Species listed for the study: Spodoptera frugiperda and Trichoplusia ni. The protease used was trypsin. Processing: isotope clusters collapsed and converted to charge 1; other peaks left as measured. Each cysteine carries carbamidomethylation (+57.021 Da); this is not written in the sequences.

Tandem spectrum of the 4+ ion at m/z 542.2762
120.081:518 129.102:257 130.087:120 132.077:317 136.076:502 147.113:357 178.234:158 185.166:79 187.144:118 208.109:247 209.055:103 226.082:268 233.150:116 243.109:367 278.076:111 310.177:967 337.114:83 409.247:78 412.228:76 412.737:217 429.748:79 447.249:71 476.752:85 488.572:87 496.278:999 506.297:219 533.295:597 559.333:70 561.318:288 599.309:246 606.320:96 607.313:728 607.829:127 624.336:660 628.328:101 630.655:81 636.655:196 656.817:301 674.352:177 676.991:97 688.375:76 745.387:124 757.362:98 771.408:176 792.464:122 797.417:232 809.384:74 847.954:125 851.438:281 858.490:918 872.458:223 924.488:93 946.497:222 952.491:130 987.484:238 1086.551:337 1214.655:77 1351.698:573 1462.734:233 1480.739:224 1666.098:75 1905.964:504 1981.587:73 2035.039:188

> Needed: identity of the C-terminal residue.
Residue: lysine (K).

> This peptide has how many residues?
Residues: 18.

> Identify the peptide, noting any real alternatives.
NQQTTIEHKVDTFQSVYK
Probability: 99%

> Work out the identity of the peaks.
120.081 = immonium F; 129.102 = y1-H2O; 130.087 = y1-NH3; 136.076 = immonium Y; 147.113 = y1; 226.082 = b2-NH3; 243.109 = b2; 310.177 = y2; 409.247 = y3; 496.278 = y4; 599.309 = y15³⁺; 606.320 = y5-H2O; 607.313 = y5-NH3; 607.829 = y10²⁺; 624.336 = y5; 771.408 = y6; 797.417 = y13²⁺; 847.954 = y14²⁺; 872.458 = y7; 987.484 = y8; 1086.551 = y9; 1214.655 = y10; 1351.698 = y11; 1462.734 = y12-H2O; 1480.739 = y12; 1905.964 = y16-H2O; 2035.039 = y17-NH3

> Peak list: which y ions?
y1, y2, y3, y4, y5, y6, y7, y8, y9, y10, y11, y12, y13, y14 and y15.

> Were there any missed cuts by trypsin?
Missed cleavages: 1; C-terminal to K9.

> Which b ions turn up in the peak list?
b2.